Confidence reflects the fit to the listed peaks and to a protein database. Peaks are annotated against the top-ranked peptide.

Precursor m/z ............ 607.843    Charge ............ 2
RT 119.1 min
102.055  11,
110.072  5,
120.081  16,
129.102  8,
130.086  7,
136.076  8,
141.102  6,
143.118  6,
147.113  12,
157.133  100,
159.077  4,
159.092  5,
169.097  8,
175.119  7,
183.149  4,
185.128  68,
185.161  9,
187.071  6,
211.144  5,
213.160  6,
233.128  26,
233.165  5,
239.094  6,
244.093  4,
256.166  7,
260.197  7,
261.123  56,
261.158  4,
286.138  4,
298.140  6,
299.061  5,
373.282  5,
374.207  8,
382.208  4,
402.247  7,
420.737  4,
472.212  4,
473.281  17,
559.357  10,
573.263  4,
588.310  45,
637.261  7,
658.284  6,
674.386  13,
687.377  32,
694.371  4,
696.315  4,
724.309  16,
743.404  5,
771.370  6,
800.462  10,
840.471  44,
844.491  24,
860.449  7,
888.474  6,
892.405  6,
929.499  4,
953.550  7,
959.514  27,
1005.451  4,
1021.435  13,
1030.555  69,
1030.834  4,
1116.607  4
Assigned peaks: 129.102 y(1)-H2O, 130.086 y(1)-NH3, 147.113 y(1), 157.133 a(2), 159.077 int AD-CO, 159.092 immonium W, 185.128 b(2), 187.071 int AD, 244.093 int ADG, 256.166 b(3), 260.197 y(2), 286.138 int DGI, 373.282 y(3), 559.357 y(4), 674.386 y(5), 844.491 y(7), 959.514 y(8), 1030.555 y(9)
Best match: ALADGIDWILK
P(correct): 99%
Runners-up: n/a
Mods: none; Calculated monoisotopic mass: 1213.6707 Da; Backbone bonds with an ion: 8 of 10; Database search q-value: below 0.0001; Order not fixed by the main ion series: A1-L2, G5-I6

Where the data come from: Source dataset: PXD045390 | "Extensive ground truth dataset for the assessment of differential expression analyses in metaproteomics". Protein digestion was performed with trypsin. Fragment spectra were generated by HCD and measured on Orbitrap Exploris 480.